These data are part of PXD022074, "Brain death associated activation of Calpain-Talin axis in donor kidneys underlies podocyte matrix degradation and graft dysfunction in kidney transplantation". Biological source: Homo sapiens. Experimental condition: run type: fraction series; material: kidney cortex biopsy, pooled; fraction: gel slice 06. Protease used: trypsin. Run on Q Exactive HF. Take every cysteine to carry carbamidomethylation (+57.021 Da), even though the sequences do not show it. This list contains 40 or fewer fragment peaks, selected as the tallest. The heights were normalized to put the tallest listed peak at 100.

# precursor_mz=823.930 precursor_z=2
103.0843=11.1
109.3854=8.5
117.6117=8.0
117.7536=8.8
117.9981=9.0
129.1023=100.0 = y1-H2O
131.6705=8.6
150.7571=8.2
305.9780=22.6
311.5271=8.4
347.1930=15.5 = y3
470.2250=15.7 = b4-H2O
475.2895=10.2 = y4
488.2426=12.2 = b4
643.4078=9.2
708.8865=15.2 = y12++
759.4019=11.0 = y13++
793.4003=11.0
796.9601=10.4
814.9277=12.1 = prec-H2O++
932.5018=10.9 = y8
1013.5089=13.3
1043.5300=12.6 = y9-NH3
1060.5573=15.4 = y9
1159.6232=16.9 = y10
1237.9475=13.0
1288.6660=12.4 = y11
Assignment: ETKEVQTNELKAEK
Match confidence: confident
PTMs: none
Molecular formula: C69H119N19O27
Monoisotopic mass: 1645.8523 Da
Share of listed intensity explained: 63%
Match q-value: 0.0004
Source protein: Band 4.1-like protein 2 (EPB41L2, O43491)
Organism: Homo sapiens